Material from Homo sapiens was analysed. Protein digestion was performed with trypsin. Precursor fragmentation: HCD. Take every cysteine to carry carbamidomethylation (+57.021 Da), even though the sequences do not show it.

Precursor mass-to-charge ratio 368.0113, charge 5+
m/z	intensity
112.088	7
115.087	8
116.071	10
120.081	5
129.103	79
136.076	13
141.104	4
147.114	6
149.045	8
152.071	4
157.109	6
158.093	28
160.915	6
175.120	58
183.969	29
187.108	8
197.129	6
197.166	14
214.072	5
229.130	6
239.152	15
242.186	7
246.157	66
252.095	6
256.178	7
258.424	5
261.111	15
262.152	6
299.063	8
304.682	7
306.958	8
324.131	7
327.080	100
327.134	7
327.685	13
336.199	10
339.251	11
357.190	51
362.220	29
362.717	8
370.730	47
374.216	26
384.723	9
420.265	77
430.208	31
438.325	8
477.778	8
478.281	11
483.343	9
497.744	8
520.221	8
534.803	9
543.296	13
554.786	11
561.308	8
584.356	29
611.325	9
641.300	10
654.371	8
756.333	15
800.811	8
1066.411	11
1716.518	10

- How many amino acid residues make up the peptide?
  16 residues long.

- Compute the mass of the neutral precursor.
  1835.020 Da, which is the difference m/z − 1.00728 multiplied by 5.

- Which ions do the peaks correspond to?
  112.088 immonium R-NH3, 157.109 y1-H2O, 158.093 y1-NH3, 175.120 y1, 229.130 y2-NH3, 242.186 b2, 246.157 y2, 256.178 int VR, 327.685 b6-NH3^2, 336.199 b6^2, 357.190 y3-NH3, 362.220 y6-NH3^2, 370.730 y6^2, 374.216 y3, 384.723 b7^2, 420.265 y7^2, 430.208 int TGRD, 477.778 y8^2, 534.803 y9^2, 584.356 y5

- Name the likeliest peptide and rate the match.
  1. KLTGRDPNDVRPIQAR (confidence 99%)

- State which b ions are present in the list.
  b2, b6 and b7.

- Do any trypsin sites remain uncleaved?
  Number missed: 2, directly after K1 and R5.